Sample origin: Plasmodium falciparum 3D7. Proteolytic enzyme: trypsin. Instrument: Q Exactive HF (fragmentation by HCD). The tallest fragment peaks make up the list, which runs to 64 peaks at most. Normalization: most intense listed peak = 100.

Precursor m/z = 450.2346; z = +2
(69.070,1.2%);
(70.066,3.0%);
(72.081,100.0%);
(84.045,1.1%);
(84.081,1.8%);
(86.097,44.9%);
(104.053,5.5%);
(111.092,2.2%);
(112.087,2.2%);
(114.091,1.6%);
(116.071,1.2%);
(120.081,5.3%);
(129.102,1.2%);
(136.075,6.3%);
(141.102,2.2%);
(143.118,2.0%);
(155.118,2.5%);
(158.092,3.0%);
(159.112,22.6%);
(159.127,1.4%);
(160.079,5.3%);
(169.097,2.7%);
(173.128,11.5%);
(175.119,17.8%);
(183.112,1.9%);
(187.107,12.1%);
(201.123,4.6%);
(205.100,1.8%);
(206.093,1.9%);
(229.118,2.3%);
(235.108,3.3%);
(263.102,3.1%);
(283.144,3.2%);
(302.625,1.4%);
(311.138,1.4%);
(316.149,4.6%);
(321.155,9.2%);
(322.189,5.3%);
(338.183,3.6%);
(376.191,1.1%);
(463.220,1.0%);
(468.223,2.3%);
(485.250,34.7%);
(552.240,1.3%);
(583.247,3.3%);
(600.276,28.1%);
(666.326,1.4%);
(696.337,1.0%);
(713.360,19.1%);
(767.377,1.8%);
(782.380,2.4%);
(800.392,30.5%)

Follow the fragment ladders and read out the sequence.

Precursor (2+) at m/z 450.2346: neutral mass 898.455 Da.

In the y series, reading runs from the C-terminus and begins at water plus a proton (19.018):
y1 175.119: +156.101 = R
y2 338.183: +163.064 = Y
y3 485.250: +147.067 = F
y4 600.276: +115.026 = D
y5 713.360: +113.084 = L/I
y6 800.392: +87.032 = S
Last y -> MH+ (whole peptide): 99.07 = V

matched_peptide = VSIDFYR; calculated_mass = 898.455 Da. The steps do not tell L from I, so the letters chosen there are not shown by the ladders.

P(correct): 99%
Ions assigned: y1+ +R at 175.119, y2+ +Y at 338.183, y3+ +F at 485.250, y4+ +D at 600.276, y5+ +I at 713.360, y6+ +S at 800.392, b2+ +VS at 187.107, y1-NH3+ at 158.092, y2-NH3+ at 321.155, y3-NH3+ at 468.223, y4-NH3+ at 583.247, y5-NH3+ at 696.337, y6-H2O+ at 782.380, b2-H2O+ at 169.097, a2+ at 159.112, internal SI-CO at 173.128, internal SI-H2O at 183.112, internal SI at 201.123, internal ID at 229.118, internal DF-CO at 235.108, internal DF at 263.102, internal FY-CO at 283.144, internal FY at 311.138, internal SID at 316.149, internal SIDF at 463.220, immonium V at 72.081, immonium L/I at 86.097, immonium R-NH3 at 112.087, immonium F at 120.081, immonium Y at 136.075